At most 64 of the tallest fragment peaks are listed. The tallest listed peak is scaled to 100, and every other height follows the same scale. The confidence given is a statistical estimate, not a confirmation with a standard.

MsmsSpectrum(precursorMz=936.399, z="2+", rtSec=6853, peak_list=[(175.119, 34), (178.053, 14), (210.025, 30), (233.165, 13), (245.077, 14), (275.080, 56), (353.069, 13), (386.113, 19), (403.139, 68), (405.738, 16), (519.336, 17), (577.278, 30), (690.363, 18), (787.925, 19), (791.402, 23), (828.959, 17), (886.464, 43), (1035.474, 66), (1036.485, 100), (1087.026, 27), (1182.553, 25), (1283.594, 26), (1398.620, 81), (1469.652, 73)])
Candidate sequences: {"C[Carbamidomethyl]NQADTFEDTIEC[Carbamidomethyl]LR": "99%"}
Mods: carbamidomethylation on C1 and carbamidomethylation on C13; Chemical formula: C75H118N22O30S2; Explained intensity: 63%; Bond coverage: 10 of 14; Protein match: Golgi apparatus protein 1 homolog (F14E5.2, Q19459)
Peak identities: y1 175.119, y4 577.278, y5 690.363, y6 791.402, y8 1035.474, y9 1182.553, y10 1283.594, y11 1398.620, y12 1469.652, b2 275.080, b3 403.139, b3-NH3 386.113, int. ED 245.077

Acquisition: The sample was taken from Caenorhabditis elegans. Sample details: material: whole worms; extract: tryptic digest of worm lysate. The peptides result from digestion with trypsin. Instrument = Q Exactive.